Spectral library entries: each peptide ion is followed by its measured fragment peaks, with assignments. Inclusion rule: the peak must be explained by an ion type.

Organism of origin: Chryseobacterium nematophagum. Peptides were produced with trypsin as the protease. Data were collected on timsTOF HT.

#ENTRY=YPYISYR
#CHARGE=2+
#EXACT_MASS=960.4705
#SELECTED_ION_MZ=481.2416
m/z,intensidade,atribuição
233.129,0.04,a2
261.124,0.04,b2
321.155,0.02,y2-17
338.186,0.02,y2
407.203,0.01,y3-18
408.189,0.08,y3-17
425.215,0.31,y3
521.275,0.01,y4-17
538.300,0.52,y4
701.364,1.00,y5
798.416,0.74,y6
961.478,0.03,precursor
Assignment confidence: 99%

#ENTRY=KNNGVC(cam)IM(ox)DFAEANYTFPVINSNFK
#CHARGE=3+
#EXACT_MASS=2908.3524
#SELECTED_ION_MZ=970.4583
m/z,intensidade,atribuição
459.753,0.12,y8(2+)
513.273,0.08,b5
533.292,0.06,y9(2+)
609.300,0.13,y5
722.380,0.07,y6
786.391,0.06,b7
821.442,0.07,y7
863.355,0.09,b15-18(2+)
918.503,1.00,y8
922.895,0.21,b16(2+)
933.432,0.07,b8
987.427,0.14,b17-18(2+)
996.435,0.16,b17(2+)
1065.571,0.24,y9
1166.611,0.28,y10
1195.523,0.09,b10
1266.574,0.06,b11
1329.684,0.17,y11
1395.597,0.25,b12
1443.717,0.06,y12
1466.634,0.26,b13
1496.758,0.07,y13-18
1497.738,0.06,y13-17
1580.683,0.22,b14
1726.720,0.07,b15-17
1743.741,0.46,b15
1826.774,0.27,b16-18
1844.801,0.17,b16
1973.865,0.12,b17-18
1974.833,0.16,b17-17
2415.103,0.05,b21
Assignment confidence: 99%

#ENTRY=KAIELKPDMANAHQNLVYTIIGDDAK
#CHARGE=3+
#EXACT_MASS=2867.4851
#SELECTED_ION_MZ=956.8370
m/z,intensidade,atribuição
442.265,0.28,b4
505.220,0.37,y5
555.346,0.36,b5
600.299,0.25,y6-18
618.307,0.54,y6
683.438,0.89,b6
710.372,0.43,b13(2+)
832.449,0.48,y8
887.971,0.88,b16(2+)
895.530,0.49,b8
928.500,0.21,b17-18(2+)
950.826,0.49,precursor-18(3+)
978.490,0.24,y9-17
995.506,0.77,y9
1093.531,1.00,y20(2+)
1094.562,0.46,y10
1214.116,0.46,y22(2+)
1269.656,0.29,y23-18(2+)
1419.737,0.96,b13
1547.800,0.77,b14
1586.805,0.31,y14
1874.030,0.56,b17
1973.990,0.42,y18
2037.083,0.87,b18
2251.198,0.54,b20
2364.272,0.41,b21
2651.337,0.72,b24
2723.380,0.33,y25-17
2740.378,0.46,y25
Assignment confidence: 99%